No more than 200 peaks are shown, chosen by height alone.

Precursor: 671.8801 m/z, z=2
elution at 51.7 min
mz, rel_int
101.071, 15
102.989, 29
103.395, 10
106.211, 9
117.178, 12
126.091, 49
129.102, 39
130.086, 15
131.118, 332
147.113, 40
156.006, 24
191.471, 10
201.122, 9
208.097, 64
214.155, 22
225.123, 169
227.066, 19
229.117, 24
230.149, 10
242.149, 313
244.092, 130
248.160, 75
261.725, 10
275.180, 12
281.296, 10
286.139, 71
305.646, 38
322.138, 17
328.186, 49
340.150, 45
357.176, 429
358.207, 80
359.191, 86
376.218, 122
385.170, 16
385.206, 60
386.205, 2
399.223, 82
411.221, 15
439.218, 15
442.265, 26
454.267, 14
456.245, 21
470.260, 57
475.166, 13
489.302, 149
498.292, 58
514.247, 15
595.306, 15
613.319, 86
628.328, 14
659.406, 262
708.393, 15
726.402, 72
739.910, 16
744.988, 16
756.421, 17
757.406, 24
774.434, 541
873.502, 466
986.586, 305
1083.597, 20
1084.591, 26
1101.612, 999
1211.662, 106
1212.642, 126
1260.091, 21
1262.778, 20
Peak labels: 147.113 -> y1 +K, 248.160 -> y2 +T, 376.218 -> y3 +Q, 489.302 -> y4 +L, 659.406 -> y5 +K[+42.0106], 774.434 -> y6 +D, 873.502 -> y7 +V, 986.586 -> y8 +L, 1101.612 -> y9 +D, 242.149 -> b2 +LQ, 357.176 -> b3 +D, 470.260 -> b4 +L, 129.102 -> y1-H2O, 130.086 -> y1-NH3, 230.149 -> y2-H2O, 358.207 -> y3-H2O, 359.191 -> y3-NH3, 756.421 -> y6-H2O, 757.406 -> y6-NH3, 1083.597 -> y9-H2O, 1084.591 -> y9-NH3, 1211.662 -> y10-H2O, 1212.642 -> y10-NH3, 225.123 -> b2-NH3, 340.150 -> b3-NH3, 214.155 -> a2, 442.265 -> a4, 201.122 -> int. DL-CO, 229.117 -> int. DL, 244.092 -> int. QD, 286.139 -> int. DK[+42.0106], 328.186 -> int. DLV, 385.206 -> int. VDK[+42.0106], 399.223 -> int. DK[+42.0106]L, 456.245 -> int. QDLV, 498.292 -> int. LVDK[+42.0106], 101.071 -> Q immonium, 126.091 -> K(ac)-NH3 immonium, 386.205 -> int. VDK[+42.0106] 13C
Putative peptide: LQDLVDK[+42.0106]LQTK
Confidence: 99%
Molecular formula: C59H103N15O20; Theoretical neutral mass: 1341.7504 Da; Matched intensity: 84%; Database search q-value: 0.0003; Taxon: Mus musculus; Neutral mass: 1341.746 Da; Stretches of unproven order: L1-Q2

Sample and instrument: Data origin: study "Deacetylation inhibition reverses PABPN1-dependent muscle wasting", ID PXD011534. Sample source (organism): Mus musculus. Muscle protein reduced (DTT), alkylated (IAA), trypsin-digested; acetyl-lysine peptides enriched with PTMScan immunoaffinity beads, C18 cleanup; one-hour gradient on Q Exactive HF, technical duplicates. The sample: genotype: PABPN1 knockdown (shRNA); extract: acetyl-lysine peptide enrichment. Digestion protease: trypsin.